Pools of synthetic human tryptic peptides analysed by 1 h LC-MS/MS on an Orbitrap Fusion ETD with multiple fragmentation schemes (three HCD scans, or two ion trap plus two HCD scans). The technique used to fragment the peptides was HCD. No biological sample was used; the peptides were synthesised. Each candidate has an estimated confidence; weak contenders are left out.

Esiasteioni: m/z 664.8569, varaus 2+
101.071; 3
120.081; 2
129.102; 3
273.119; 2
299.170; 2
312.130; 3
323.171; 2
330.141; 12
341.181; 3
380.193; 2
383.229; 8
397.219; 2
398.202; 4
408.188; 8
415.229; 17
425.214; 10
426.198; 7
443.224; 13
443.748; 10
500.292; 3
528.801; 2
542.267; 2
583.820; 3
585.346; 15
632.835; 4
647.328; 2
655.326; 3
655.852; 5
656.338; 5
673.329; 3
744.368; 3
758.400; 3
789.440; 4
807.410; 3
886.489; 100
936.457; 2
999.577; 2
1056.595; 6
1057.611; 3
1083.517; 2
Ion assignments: 101.07 Imm-Q; 120.08 Imm-F; 129.10 y1-18; 273.12 b3; 299.17 internal QGL; 312.13 b4-18; 330.14 b4; 415.23 a5; 425.21 b5-18; 426.20 b5-17; 443.22 b5; 443.75 y9(2+); 500.29 y10(2+); 528.80 y11(2+); 585.35 y6; 655.85 p-18(2+); 656.34 p-17(2+); 744.37 b8; 789.44 y8; 886.49 y9; 999.58 y10; 1056.60 y11
Shortlist:
1. GSQGLPGFPGARGK - 90%
Molecular formula: C58H93N19O17
Monoisotopic mass: 1327.6997 Da
Error: -0.3 ppm
Explained intensity: 79%
Bonds covered: 5 of 13
Observed mass: 1327.699 Da
Stretches of unproven order: G1-Q3, G7-F8, P9-K14